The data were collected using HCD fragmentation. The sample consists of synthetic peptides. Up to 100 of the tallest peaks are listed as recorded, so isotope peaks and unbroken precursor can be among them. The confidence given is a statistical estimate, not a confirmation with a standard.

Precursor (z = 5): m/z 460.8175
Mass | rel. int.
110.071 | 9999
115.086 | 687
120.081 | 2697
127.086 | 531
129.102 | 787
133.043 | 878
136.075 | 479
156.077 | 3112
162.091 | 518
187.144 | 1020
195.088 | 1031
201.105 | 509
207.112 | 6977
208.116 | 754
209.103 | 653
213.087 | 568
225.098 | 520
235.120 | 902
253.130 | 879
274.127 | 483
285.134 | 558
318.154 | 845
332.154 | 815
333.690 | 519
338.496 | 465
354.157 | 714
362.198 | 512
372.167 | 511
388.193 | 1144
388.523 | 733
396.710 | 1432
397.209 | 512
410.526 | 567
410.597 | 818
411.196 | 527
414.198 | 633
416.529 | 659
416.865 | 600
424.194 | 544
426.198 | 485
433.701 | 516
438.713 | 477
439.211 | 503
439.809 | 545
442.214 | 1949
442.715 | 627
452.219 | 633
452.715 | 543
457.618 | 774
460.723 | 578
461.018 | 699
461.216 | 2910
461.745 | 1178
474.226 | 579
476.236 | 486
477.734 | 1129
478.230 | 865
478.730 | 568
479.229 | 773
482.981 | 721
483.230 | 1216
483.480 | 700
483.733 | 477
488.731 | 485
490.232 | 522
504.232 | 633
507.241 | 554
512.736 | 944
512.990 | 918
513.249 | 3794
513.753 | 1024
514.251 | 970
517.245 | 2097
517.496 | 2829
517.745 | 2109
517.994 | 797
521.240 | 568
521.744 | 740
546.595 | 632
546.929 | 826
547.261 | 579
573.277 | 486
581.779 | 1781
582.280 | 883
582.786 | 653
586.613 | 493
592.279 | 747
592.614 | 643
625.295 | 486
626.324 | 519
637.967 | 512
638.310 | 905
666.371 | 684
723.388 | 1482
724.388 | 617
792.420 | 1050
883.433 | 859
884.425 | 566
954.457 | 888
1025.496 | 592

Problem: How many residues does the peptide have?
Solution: Residues: 21.

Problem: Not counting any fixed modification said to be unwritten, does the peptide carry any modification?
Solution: Yes, the peptide carries carbamidomethylation on C9 and carbamidomethylation on C14.

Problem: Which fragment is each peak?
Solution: 156.077 = y1, 666.371 = y6, 333.690 = y6++, 723.388 = y7, 362.198 = y7++, 883.433 = y8, 442.214 = y8++, 954.457 = y9, 477.734 = y9++, 1025.496 = y10, 513.249 = y10++, 581.779 = y11++, 388.193 = y11+++, 546.595 = y15+++, 592.279 = y16+++, 372.167 = b3, 332.154 = b6++, 225.098 = y2-H2O, 433.701 = y8-NH3++, 573.277 = y11-NH3++, 354.157 = b3-H2O, 424.194 = b8-H2O++, 207.112 = a2, 195.088 = internal-HG, 209.103 = internal-HA, 235.120 = internal-PH, 285.134 = internal-FH, 439.211 = internal-FHGP, 110.071 = immonium H, 120.081 = immonium F, 133.043 = immonium C(cam), 208.116 = a2 M+1, 388.523 = y11+++ M+1, 442.715 = y8++ M+1, 513.753 = y10++ M+1, 514.251 = y10++ M+2, 546.929 = y15+++ M+1, 547.261 = y15+++ M+2, 582.280 = y11++ M+1, 582.786 = y11++ M+2, 592.614 = y16+++ M+1, 724.388 = y7 M+1

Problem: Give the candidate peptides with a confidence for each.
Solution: {"SFHGPHTTC[+57.0215]LHAAC[+57.0215]GPVRASH": "99%"}

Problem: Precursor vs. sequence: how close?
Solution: The m/z calculates to 460.8170, so the error is +1.0 ppm.